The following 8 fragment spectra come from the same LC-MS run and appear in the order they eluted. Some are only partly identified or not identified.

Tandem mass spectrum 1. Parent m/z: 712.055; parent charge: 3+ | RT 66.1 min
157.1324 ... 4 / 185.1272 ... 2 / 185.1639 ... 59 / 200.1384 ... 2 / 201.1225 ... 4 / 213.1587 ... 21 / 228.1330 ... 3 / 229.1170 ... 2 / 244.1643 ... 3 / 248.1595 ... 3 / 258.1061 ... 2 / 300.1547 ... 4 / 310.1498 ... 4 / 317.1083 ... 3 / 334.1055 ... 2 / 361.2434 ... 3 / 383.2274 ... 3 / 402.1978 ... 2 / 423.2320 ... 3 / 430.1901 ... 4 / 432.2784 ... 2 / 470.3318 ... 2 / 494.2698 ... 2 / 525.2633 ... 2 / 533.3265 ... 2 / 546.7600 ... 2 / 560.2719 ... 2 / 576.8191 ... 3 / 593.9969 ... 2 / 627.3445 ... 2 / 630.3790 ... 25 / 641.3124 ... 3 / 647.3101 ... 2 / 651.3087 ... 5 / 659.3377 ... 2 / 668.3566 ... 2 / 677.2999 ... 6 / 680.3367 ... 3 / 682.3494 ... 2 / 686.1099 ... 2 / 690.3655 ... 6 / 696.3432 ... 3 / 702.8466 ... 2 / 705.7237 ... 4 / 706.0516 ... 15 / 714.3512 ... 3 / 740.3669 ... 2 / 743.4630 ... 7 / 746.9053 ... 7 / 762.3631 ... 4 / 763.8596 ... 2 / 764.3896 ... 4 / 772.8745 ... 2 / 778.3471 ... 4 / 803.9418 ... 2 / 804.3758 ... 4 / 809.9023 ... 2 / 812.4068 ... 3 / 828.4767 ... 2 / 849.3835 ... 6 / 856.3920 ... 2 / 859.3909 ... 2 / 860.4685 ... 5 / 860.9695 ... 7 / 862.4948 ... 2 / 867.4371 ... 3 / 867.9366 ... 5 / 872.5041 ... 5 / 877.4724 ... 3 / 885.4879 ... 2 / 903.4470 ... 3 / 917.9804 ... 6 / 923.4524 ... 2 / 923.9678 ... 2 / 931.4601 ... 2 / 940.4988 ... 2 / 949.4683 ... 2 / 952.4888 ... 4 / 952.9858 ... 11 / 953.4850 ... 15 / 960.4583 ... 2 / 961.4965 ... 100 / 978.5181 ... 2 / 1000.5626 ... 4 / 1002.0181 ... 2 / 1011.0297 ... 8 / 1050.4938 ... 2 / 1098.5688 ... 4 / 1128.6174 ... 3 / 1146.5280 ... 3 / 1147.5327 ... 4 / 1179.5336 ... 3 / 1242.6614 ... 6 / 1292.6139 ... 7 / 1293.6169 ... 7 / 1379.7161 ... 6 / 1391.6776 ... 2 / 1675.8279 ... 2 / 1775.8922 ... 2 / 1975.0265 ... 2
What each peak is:
ion	m/z
y2	248.1595
y3	361.2434
y4	432.2784
y5	533.3265
y6	630.3790
y7	743.4630
y8	872.5041
y9	1000.5626
y10	1128.6174
y11	1242.6614
y12	1379.7161
y12^2	690.3655
y13^2	746.9053
y15^2	860.4685
y16^2	917.9804
y17^2	961.4965
y18^2	1011.0297
b2	213.1587
b12	1391.6776
b12^2	696.3432
y17-H2O^2	952.4888
y17-NH3^2	952.9858
y18-H2O^2	1002.0181
a2	185.1639
prec-H2O^3	706.0516
int(AL-CO)	157.1324
int(AL)	185.1272
int(NI-CO)	200.1384
int(NI)	228.1330
int(QE)	258.1061
int(SN[Deamidated]N)	317.1083
int(LPTA)	383.2274
int(SN[Deamidated]NI)	430.1901
y15^2 isotope	860.9695
y17-NH3^2 isotope	953.4850
First choice: LVSN[Deamidated]NILHNQQELPTALTK
Posterior probability: 80%
Runners-up: LVSNN[Deamidated]ILHNQQELPTALTK (15%)
Taxon: Homo sapiens

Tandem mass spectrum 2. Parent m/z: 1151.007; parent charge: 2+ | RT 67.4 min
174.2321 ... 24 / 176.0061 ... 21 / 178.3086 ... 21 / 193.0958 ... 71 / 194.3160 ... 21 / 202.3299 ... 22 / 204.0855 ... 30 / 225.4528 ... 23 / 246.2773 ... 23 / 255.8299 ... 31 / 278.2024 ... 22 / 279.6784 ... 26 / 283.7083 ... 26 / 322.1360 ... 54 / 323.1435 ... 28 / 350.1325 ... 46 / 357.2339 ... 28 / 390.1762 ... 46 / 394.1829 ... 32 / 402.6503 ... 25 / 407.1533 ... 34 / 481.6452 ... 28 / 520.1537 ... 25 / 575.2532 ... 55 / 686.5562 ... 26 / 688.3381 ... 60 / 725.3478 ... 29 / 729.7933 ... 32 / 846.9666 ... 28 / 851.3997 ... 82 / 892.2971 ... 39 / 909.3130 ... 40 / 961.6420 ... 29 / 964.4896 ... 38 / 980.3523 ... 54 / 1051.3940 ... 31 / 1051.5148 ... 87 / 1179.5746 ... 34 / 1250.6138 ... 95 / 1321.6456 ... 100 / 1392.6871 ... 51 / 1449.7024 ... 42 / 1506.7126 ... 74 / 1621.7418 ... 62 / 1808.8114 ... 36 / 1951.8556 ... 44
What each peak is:
ion	m/z
y3	390.1762
y5	575.2532
y6	688.3381
y7	851.3997
y8	964.4896
y9	1051.5148
y10	1179.5746
y11	1250.6138
y12	1321.6456
y13	1392.6871
y14	1449.7024
y14^2	725.3478
y15	1506.7126
y16	1621.7418
y20	1951.8556
b2	350.1325
b3	407.1533
b9	909.3130
b10	980.3523
b11	1051.3940
a1	193.0958
a2	322.1360
int(ANH)	323.1435
int(ANHA)	394.1829
First choice: [Carbamidomethyl]-YEGSGEDGGAAAQSLYIANHAY
Posterior probability: 45%
Runners-up: YE[Carbamidomethyl]GSGEDGGAAAQSLYIANHAY (30%)

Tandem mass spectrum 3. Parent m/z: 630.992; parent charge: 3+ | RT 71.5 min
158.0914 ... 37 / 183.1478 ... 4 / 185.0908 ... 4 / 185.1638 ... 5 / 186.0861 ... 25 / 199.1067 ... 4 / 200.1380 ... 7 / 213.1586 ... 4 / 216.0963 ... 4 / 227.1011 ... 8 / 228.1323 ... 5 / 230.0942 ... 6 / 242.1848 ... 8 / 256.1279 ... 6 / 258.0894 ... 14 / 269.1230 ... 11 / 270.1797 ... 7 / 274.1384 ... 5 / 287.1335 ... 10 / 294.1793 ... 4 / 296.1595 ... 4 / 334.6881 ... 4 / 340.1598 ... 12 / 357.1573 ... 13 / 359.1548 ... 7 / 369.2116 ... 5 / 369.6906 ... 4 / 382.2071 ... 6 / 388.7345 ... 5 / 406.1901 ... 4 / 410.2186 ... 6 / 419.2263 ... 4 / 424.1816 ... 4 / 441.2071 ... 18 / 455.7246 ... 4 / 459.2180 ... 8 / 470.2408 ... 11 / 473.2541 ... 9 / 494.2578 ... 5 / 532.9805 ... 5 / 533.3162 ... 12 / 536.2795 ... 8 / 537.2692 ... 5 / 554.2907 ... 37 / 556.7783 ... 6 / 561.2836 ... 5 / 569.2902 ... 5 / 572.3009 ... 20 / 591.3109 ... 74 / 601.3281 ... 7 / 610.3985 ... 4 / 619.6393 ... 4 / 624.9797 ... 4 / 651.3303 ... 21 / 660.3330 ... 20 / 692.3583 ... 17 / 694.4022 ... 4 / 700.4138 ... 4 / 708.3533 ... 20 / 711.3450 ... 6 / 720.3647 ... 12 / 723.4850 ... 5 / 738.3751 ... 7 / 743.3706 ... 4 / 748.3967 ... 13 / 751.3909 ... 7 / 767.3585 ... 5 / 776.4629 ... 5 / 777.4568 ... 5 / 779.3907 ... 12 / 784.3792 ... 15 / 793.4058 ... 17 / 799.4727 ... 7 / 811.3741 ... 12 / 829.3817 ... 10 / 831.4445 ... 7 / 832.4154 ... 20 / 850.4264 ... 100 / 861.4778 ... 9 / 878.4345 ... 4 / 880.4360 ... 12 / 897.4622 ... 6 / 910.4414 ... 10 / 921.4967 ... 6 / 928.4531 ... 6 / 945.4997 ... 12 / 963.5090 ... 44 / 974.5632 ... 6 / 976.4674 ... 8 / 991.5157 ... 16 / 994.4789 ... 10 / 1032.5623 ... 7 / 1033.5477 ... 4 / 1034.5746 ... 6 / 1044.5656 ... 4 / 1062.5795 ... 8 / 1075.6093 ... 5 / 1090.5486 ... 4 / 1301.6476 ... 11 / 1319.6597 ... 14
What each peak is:
ion	m/z
y3^2	199.1067
y4	494.2578
y5	591.3109
y5^2	296.1595
y6	692.3583
y7	793.4058
y8	850.4264
y9	963.5090
y10	1062.5795
y12	1319.6597
y12^2	660.3330
b2	186.0861
b3	287.1335
b5	459.2180
b6	572.3009
b8	829.3817
b9	928.4531
y8-H2O	832.4154
y9-H2O	945.4997
y9-H2O^2	473.2541
y10-H2O	1044.5656
y12-H2O	1301.6476
y12-H2O^2	651.3303
b3-H2O	269.1230
b4-H2O	340.1598
b5-H2O	441.2071
b6-H2O	554.2907
b8-H2O	811.3741
b9-H2O	910.4414
a2	158.0914
prec-H2O^3	624.9797
int(PS)	185.0908
int(VL-CO)	185.1638
int(VL)	213.1586
int(PC[Carbamidomethyl]-CO)	230.0942
int(TAT-H2O)	256.1279
int(PC[Carbamidomethyl])	258.0894
int(VLG)	270.1797
int(TAT)	274.1384
int(PC[Carbamidomethyl]V)	357.1573
int(LPC[Carbamidomethyl]V)	470.2408
First choice: [Carbamidomethyl]-GATATLPC[Carbamidomethyl]VLGTTPPSYK
Posterior probability: 65%

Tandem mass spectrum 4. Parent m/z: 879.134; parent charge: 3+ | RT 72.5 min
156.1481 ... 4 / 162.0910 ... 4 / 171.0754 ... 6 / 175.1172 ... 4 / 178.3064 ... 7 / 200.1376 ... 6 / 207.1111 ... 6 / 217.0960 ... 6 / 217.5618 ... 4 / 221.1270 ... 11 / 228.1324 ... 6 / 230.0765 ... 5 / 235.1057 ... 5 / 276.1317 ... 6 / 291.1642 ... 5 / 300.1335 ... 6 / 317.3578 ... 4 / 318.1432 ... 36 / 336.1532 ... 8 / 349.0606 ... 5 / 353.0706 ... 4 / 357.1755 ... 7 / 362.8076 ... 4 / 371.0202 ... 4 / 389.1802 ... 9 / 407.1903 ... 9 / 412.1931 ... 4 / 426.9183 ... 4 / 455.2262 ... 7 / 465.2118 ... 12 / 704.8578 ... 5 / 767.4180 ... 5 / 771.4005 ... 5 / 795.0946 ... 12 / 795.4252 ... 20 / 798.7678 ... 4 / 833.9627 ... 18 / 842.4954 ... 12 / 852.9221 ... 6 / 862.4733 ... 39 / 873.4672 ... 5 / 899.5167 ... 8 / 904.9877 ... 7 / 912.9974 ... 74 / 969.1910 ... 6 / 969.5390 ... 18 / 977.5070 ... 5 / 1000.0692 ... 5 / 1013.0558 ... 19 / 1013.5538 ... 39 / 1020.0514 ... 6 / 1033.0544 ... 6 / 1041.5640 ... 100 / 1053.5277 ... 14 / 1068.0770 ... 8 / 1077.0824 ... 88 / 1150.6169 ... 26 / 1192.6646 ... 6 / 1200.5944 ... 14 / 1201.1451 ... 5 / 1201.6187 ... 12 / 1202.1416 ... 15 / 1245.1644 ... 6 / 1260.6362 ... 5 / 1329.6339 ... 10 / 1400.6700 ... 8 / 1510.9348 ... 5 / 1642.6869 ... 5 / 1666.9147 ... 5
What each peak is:
ion	m/z
y8	842.4954
y10	1192.6646
y14	1666.9147
y14^2	833.9627
y15^2	862.4733
y16^2	912.9974
y17^2	969.5390
y18^2	1013.0558
y19^2	1041.5640
y20^2	1077.0824
y21^2	1150.6169
y21^3	767.4180
y22^2	1201.1451
b2	235.1057
b3	336.1532
b22^2	1201.6187
y19-NH3^2	1033.0544
y20-H2O^2	1068.0770
b2-H2O	217.0960
b3-H2O	318.1432
b4-H2O	465.2118
a2	207.1111
int(FAG)	276.1317
int(STFA)	407.1903
y18^2 isotope	1013.5538
First choice: FSTFAGSITGPLYTH[Carbamidomethyl]RPPITISSK
Posterior probability: 65%

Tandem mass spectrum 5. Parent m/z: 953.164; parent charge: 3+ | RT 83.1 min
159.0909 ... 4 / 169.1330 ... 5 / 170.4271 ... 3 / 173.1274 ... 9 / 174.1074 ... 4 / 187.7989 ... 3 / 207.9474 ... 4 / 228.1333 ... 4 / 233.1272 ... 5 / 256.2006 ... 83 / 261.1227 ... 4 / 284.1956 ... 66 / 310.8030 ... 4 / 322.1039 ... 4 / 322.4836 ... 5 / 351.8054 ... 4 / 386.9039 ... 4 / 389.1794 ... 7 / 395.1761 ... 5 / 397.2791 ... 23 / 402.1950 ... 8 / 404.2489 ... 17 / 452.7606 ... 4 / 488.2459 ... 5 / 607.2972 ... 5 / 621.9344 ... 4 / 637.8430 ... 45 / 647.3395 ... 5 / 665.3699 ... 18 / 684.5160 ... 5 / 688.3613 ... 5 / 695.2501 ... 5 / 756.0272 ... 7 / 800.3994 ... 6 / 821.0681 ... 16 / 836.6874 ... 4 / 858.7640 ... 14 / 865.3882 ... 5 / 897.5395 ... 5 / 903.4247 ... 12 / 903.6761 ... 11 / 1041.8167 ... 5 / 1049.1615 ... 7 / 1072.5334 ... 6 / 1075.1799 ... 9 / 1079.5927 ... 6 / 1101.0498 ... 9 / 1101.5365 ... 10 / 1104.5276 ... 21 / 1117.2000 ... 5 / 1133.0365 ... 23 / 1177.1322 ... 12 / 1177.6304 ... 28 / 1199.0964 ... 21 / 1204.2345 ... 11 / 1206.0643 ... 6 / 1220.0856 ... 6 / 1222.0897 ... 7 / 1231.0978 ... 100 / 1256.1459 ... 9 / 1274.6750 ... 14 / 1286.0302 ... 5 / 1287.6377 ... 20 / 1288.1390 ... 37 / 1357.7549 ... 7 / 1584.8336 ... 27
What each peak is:
ion	m/z
y4	404.2489
y6	647.3395
y20^2	1104.5276
y21^2	1133.0365
y23^2	1231.0978
y23^3	821.0681
y24^2	1287.6377
y24^3	858.7640
b2	284.1956
b3	397.2791
y20-CH4SO^2	1072.5334
y23-CH4SO^2	1199.0964
y23-H2O^2	1222.0897
a2	256.2006
y24^2 isotope	1288.1390
First choice: [Carbamidomethyl]-LILPVGPAGGNQM[Oxidation]LEQYDKLQDGSIK
Posterior probability: 35%

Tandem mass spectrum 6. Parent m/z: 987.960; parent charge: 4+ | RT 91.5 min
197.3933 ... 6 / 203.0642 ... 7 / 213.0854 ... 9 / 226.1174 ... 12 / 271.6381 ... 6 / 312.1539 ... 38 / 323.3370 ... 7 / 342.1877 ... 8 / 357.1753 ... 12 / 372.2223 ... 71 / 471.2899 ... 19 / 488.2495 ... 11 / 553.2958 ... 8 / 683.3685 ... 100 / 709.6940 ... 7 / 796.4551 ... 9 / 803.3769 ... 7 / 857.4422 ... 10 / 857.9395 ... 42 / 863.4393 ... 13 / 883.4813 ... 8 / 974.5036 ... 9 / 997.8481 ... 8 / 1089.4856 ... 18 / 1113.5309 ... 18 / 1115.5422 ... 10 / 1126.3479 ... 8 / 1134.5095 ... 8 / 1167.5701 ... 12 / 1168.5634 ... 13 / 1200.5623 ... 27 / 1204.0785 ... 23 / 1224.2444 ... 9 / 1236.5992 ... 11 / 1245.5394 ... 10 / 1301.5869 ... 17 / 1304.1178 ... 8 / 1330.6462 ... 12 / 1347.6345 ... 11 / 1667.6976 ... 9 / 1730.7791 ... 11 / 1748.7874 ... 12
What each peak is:
ion	m/z
y3	372.2223
y4	471.2899
y6	683.3685
y6^2	342.1877
y7	796.4551
y8	883.4813
y10	1113.5309
y11	1200.5623
y12	1347.6345
b3	357.1753
b5	553.2958
b12	1330.6462
b16	1748.7874
b16-H2O	1730.7791
int(DS)	203.0642
int(PD)	213.0854
int(QP)	226.1174
int(VPD)	312.1539
First choice: VEQPVPDHSELVEDSSPDSEPVDLFSDDSIPDVPQK with an M+1 precursor
Posterior probability: 90%
Formula: C170H259N41O67; Calculated mass: 3946.8120 Da; Backbone bonds with an ion: 12 of 35; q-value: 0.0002; Taxon: Homo sapiens

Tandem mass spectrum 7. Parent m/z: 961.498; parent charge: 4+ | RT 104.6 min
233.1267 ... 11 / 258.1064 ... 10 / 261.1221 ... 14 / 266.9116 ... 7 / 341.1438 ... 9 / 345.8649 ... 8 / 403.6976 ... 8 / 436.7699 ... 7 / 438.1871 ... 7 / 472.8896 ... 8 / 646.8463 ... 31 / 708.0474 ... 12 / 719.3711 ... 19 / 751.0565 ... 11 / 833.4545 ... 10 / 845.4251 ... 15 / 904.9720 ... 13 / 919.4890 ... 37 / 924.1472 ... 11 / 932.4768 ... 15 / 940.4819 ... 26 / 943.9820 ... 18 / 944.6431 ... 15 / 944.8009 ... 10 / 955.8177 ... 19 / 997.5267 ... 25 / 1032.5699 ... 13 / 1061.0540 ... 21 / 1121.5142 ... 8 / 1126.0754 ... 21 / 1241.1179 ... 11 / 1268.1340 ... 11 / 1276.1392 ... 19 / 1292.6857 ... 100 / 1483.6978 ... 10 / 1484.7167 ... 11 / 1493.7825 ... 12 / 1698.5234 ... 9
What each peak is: -
First choice: unknown

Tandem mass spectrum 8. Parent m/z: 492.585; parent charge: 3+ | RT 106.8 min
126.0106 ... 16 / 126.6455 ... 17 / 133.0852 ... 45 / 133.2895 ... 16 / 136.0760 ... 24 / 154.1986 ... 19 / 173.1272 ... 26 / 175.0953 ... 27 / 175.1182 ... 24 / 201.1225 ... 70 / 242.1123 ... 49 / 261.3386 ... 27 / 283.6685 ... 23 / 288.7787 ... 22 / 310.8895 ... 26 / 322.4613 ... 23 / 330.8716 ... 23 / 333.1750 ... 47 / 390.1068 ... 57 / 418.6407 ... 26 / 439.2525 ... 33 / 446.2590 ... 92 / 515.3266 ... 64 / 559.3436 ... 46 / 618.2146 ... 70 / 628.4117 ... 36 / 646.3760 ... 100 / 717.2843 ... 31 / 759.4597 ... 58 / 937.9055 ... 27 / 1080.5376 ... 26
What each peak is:
ion	m/z
y2	333.1750
y3	446.2590
y4	559.3436
y5	646.3760
y6	759.4597
b5	618.2146
b6	717.2843
a2	201.1225
int(C[Carbamidomethyl]ND)	390.1068
First choice: DIC[Carbamidomethyl]NDVLSLLE[Carbamidomethyl]K
Posterior probability: 40%
Runners-up: DIC[Carbamidomethyl]NDVLSLLEK[Carbamidomethyl] (35%)

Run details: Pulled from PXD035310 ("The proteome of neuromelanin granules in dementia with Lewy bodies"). The sample was obtained from Homo sapiens. Exploratory study of the proteome of neuromelanin granules and the surrounding substantia nigra tissue, isolated by laser microdissection from post-mortem brains of dementia with Lewy bodies cases and healthy controls. Global label-free data-dependent proteomics was validated by targeted parallel reaction monitoring. The digesting enzyme was trypsin. Acquisition details: instrument Orbitrap Fusion Lumos, fragmentation HCD.